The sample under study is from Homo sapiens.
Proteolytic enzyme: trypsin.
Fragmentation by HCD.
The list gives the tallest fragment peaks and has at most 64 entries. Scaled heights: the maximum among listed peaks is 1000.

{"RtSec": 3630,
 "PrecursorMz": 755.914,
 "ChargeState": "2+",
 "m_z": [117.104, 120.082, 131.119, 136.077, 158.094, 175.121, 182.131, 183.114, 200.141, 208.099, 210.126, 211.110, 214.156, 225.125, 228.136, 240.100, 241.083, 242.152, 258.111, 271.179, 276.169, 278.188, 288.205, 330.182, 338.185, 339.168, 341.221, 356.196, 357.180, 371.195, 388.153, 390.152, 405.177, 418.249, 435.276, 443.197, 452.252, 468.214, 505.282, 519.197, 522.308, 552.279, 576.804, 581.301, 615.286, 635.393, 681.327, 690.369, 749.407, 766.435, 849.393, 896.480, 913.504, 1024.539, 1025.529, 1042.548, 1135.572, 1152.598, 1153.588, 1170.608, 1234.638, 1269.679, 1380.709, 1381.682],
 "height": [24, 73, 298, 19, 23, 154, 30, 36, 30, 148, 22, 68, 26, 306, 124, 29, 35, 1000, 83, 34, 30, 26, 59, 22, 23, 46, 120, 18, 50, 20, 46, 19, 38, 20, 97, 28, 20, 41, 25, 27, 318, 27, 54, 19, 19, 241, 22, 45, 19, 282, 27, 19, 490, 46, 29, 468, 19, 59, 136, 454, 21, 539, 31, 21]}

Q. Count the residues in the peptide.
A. 12 residues.

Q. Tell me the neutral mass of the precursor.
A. 1509.813 Da, which is the difference m/z − 1.00728 multiplied by 2.

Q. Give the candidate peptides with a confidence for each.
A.
- LQVQEFMLSFLR, confident

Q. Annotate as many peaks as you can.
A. 120.082 [Imm-F]; 158.094 [y1-NH3]; 175.121 [y1]; 200.141 [internal-QV-CO]; 214.156 [a2]; 225.125 [b2-NH3]; 228.136 [internal-QV]; 240.100 [internal-QE-H2O]; 242.152 [b2]; 258.111 [internal-QE]; 271.179 [y2-NH3]; 288.205 [y2]; 339.168 [internal-VQE-H2O]; 341.221 [b3]; 356.196 [internal-QVQ]; 357.180 [internal-VQE]; 418.249 [y3-NH3]; 435.276 [y3]; 452.252 [b4-NH3]; 505.282 [y4-NH3]; 522.308 [y4]; 576.804 [y9-H2O++]; 581.301 [b5-NH3]; 635.393 [y5]; 690.369 [y11-H2O++]; 749.407 [y6-NH3]; 766.435 [y6]; 896.480 [y7-NH3]; 913.504 [y7]; 1024.539 [y8-H2O]; 1025.529 [y8-NH3]; 1042.548 [y8]; 1152.598 [y9-H2O]; 1153.588 [y9-NH3]; 1170.608 [y9]; 1269.679 [y10]; 1380.709 [y11-NH3]